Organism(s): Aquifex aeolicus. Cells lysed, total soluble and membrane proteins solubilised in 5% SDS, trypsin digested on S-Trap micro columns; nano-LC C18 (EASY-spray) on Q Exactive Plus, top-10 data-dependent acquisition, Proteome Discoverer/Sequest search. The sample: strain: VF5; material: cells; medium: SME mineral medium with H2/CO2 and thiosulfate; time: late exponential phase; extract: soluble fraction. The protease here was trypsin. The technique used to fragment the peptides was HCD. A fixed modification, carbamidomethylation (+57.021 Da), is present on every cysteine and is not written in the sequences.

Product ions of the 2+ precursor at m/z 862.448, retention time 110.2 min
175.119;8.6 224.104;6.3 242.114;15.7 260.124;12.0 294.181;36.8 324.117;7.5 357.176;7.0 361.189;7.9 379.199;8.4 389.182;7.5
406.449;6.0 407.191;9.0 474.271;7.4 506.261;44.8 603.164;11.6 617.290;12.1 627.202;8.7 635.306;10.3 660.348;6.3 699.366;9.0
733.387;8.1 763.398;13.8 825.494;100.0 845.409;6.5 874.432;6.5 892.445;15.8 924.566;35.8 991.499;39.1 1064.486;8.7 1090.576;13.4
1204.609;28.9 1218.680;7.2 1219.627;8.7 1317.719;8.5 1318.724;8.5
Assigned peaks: 294.18 y2 +FK, 506.26 y4 +PD, 635.31 y5 +E, 763.40 y6 +K, 892.45 y7 +E, 991.50 y8 +V, 1090.58 y9 +V, 1204.61 y10 +N, 1317.72 y11 +L, 260.12 b3 +GTT, 407.19 b4 +F, 733.39 b7 +LNV, 874.43 y7-H2O, 242.11 b3-H2O, 389.18 b4-H2O, 617.29 b6-NH3, 379.20 a4, 474.27 int(FLNV), 1318.72 y11 M+1
Likeliest peptide: GTTFLNVVEKEPDFK 99%
Matched intensity: 55%; Bond coverage: 10 of 14; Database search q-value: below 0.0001; Source protein: Anthranilate synthase component 1 (trpE, O66849)